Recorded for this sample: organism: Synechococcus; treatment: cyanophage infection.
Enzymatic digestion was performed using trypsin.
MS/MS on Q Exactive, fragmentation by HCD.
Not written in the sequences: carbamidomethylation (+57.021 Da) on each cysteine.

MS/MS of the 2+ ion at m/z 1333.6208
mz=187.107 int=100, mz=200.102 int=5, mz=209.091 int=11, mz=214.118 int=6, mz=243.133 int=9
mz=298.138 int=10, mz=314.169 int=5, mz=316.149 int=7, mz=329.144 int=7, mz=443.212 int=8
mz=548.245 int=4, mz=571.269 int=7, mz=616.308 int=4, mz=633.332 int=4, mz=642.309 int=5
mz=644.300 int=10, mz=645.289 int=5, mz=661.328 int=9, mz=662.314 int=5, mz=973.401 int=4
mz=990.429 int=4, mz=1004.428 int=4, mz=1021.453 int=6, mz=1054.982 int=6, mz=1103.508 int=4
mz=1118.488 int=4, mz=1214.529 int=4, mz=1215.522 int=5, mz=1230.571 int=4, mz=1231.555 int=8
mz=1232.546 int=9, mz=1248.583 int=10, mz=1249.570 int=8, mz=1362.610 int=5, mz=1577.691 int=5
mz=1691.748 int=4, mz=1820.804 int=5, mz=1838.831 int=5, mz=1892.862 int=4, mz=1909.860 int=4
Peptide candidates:
#1 VNYNGISGSEGGINTNNFAQAELEPA | 90%
Modifications: none | Elemental formula: C113H172N32O43 | Error: +0.5 ppm | Explained intensity: 72% | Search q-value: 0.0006 | Neutral mass: 2665.227 Da
Assignments: y2 187.11, internal AQ 200.10, b2 214.12, internal EL 243.13, y3-H2O 298.14, internal AEL 314.17, y3 316.15, internal QAE 329.14, internal AELE 443.21, b5 548.25, a6 633.33, b6-NH3 644.30, b6 661.33, b10-NH3 1004.43, b10 1021.45, b13-H2O 1230.57, b13-NH3 1231.56, b13 1248.58, b14 1362.61, b17 1691.75, b18-H2O 1820.80, b18 1838.83, b19 1909.86